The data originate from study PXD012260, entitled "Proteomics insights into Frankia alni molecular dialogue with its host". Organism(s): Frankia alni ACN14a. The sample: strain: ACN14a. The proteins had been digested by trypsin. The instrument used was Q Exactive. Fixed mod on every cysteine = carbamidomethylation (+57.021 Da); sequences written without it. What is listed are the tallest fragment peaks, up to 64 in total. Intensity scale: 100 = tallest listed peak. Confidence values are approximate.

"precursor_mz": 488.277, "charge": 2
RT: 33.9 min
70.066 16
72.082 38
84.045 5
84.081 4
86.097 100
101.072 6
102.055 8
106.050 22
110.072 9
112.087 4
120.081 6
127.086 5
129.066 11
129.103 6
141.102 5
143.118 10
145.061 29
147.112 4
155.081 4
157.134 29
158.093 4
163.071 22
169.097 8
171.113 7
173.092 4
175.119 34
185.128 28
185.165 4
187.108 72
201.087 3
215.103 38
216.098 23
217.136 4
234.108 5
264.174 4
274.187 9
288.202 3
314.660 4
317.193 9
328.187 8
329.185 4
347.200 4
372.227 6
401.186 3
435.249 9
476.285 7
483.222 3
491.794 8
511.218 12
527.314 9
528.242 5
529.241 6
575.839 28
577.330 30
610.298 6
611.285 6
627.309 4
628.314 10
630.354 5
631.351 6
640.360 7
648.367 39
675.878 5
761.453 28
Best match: DVLATSTIR (confidence 0.99)
Mods: none | Chemical formula: C41H74N12O15 | Monoisotopic mass: 974.5397 Da | Matched intensity: 56% | Bonds covered: 6 of 8 | Observed mass: 974.539 Da | Residues the ladder does not order: D1-V2, S6-T7
Explained peaks: 72.082 is immonium V, 86.097 is immonium L/I, 112.087 is immonium R-NH3, 155.081 is internal AT-H2O, 157.134 is internal LA-CO, 158.093 is y1-NH3, 173.092 is internal AT, 175.119 is y1, 185.128 is internal LA, 187.108 is a2, 215.103 is b2, 288.202 is y2, 328.187 is b3, 372.227 is y3-NH3, 476.285 is y4, 577.330 is y5, 630.354 is y6-H2O, 648.367 is y6, 761.453 is y7